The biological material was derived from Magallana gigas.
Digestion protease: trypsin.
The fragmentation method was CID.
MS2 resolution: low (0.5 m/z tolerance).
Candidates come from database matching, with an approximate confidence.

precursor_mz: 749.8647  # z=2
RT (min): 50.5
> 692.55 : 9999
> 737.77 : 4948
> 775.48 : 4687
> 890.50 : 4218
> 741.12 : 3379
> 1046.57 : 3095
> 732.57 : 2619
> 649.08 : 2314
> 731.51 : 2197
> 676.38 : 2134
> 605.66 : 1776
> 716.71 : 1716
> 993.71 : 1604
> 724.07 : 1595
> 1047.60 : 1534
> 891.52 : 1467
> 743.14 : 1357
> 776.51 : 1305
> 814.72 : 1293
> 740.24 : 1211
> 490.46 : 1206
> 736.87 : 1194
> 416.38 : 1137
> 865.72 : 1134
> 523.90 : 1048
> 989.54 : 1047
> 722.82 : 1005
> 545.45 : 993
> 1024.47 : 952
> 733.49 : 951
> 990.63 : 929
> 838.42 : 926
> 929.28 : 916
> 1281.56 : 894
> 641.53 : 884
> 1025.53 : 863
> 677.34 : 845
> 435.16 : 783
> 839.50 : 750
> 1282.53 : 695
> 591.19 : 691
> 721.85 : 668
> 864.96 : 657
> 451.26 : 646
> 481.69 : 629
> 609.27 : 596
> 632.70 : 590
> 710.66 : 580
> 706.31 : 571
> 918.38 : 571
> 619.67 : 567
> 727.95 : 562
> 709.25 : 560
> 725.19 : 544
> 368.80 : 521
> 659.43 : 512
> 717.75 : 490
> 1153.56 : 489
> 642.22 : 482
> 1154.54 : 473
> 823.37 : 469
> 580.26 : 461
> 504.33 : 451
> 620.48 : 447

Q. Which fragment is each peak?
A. 416.38 [y3 +LRK] | 545.45 [y4 +E] | 676.38 [y5 +M] | 775.48 [y6 +V] | 890.50 [y7 +D] | 989.54 [y8 +V] | 1046.57 [y9 +G] | 523.90 [y9++] | 649.08 [y11++ +SY] | 692.55 [y12++ +S] | 609.27 [b6] | 823.37 [b8 +DV] | 659.43 [y5-NH3] | 435.16 [b4-H2O] | 591.19 [b6-H2O] | 706.31 [b7-H2O] | 741.12 [prec-H2O++] | 677.34 [y5 iso1] | 776.51 [y6 iso1] | 891.52 [y7 iso1] | 1047.60 [y9 iso1]

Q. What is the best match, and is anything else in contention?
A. DSSYGVDVMELRK
Certainty: almost certain, 99%

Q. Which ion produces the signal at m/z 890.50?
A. That's y7 at m/z 890.50, in other words the last 7 residues (DVMELRK), charge 1+.

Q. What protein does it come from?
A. Calcium-transporting ATPase (CGI_10023684, K1QZU8), residues 16 to 28 (shared; other genes: 1).

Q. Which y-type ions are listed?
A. y3, y4, y5, y6, y7, y8, y9, y11 and y12.